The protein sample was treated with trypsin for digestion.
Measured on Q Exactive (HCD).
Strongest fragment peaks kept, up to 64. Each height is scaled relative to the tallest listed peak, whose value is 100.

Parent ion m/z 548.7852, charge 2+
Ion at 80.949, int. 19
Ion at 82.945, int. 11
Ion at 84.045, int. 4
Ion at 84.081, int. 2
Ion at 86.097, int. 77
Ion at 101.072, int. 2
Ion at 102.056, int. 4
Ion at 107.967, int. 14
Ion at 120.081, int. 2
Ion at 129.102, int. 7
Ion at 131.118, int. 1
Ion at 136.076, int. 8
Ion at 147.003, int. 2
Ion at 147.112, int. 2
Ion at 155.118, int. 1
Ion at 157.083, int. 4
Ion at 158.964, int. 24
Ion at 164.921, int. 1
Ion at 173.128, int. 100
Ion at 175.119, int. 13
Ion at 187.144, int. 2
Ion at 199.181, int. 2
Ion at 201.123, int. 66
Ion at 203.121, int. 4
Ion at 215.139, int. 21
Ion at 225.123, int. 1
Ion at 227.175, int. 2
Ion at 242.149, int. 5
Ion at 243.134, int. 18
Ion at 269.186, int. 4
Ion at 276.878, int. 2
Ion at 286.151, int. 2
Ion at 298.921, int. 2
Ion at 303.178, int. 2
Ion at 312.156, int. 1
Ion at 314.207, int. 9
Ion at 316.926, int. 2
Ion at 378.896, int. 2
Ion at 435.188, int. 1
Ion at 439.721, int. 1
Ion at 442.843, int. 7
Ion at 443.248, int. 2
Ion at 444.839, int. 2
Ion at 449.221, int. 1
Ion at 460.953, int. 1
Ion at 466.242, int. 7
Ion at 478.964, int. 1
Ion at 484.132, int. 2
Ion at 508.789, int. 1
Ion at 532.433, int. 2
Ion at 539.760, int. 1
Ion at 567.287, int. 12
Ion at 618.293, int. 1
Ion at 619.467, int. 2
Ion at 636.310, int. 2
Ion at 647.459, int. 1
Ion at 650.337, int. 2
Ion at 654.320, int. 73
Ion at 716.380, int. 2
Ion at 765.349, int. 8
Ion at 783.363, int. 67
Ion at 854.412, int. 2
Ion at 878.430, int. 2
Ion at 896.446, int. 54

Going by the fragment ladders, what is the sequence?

Neutral precursor mass: 1095.556 Da, from m/z 548.7852 at charge 2+.

y fragments, read from the C-terminus, starting with one water and one proton (19.018):
y1 175.119: +156.101 = R
y2 303.178: +128.059 = Q
y3 466.242: +163.064 = Y
y4 567.287: +101.045 = T
y5 654.320: +87.033 = S
y6 783.363: +129.043 = E
y7 896.446: +113.083 = L/I
From the end of the y ladder to the whole peptide (MH+): 200.12 = a gap consistent with L/I + S, or T + V

The b series goes from the N-terminus, and its starting value is a proton (1.007):
b2 201.123: +200.116 = a gap consistent with L/I + S, or T + V
b3 314.207: +113.084 = L/I
b4 443.248: +129.041 = E

What the steps support is [200.116 Da]LESTYQR; they leave the rest open. L is written for L/I.

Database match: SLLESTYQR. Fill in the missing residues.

Gap 200.116 -> SL (200.116)
Whole peptide: calculated 1095.556 Da, measured 1095.556.

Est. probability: 99%
Peak assignments: imm(E-H2O) = 84.045; imm(L/I) = 86.097; imm(Q) = 101.072; imm(E) = 102.056; imm(Y) = 136.076; a(2) = 173.128; y(1) = 175.119; internal LL-CO = 199.181; b(2) = 201.123; internal LE-CO = 215.139; internal LE-H2O = 225.123; internal LL = 227.175; internal LE = 243.134; y(2)-NH3 = 286.151; y(2) = 303.178; b(3) = 314.207; y(7)-H2O 2+ = 439.721; b(4) = 443.248; y(3) = 466.242; y(4) = 567.287; y(5)-H2O = 636.310; y(5) = 654.320; y(6)-H2O = 765.349; y(6) = 783.363; y(7)-H2O = 878.430; y(7) = 896.446